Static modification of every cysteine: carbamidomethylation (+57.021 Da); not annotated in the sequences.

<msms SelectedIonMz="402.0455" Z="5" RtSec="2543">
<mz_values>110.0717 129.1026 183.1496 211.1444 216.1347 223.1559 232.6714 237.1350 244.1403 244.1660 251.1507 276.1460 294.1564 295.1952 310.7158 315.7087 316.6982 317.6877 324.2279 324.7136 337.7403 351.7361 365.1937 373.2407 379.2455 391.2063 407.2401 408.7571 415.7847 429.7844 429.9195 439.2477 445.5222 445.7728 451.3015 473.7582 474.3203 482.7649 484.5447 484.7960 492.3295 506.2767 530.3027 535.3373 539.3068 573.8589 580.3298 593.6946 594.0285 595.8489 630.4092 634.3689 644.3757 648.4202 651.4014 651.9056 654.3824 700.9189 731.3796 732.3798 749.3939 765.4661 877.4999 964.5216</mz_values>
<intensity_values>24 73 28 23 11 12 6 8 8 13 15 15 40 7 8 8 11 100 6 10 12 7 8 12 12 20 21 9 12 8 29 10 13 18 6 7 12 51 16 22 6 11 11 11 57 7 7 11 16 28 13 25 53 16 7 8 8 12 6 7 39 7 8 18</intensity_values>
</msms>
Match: AGVHIKLPLLSKDSRFPK (confidence 0.99)
Formula: C93H156N26O23
Theoretical neutral mass: 2005.1837 Da
Bond coverage: 11 of 17
Protein match: Creatine kinase U-type, mitochondrial (CKMT1A, P12532)
Position in protein: 326-343
Species: Homo sapiens
Measured neutral mass: 2005.191 Da
Residues whose order the peaks leave open: A1-V3, I5-K6, S14-F16, P17-K18
Fragment annotation: y2+ 244.1660, y5+ 634.3689, y5++ 317.6877, y6+ 749.3939, y7++ 439.2477, y8+ 964.5216, y8++ 482.7649, y9++ 539.3068, y10++ 595.8489, y11++ 644.3757, y11+++ 429.9195, y12++ 700.9189, y15+++ 593.6946, b4+ 365.1937, b8++ 408.7571, y1-H2O+ 129.1026, y6-H2O+ 731.3796, y8-H2O++ 473.7582, int(LP-CO) 183.1496, int(LP) 211.1444, int(SK) 216.1347, int(HI-CO) 223.1559, int(VH) 237.1350, int(SR) 244.1403, int(HI) 251.1507, int(GVH) 294.1564, int(LPL) 324.2279, int(HIK) 379.2455, int(SRF) 391.2063, int(GVHI) 407.2401, int(HIKL) 492.3295, int(PLLSKD) 654.3824, H immonium 110.0717, y15+++ iso1 594.0285

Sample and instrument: Sample source (organism): Homo sapiens. enzyme=trypsin. Fragmentation = HCD.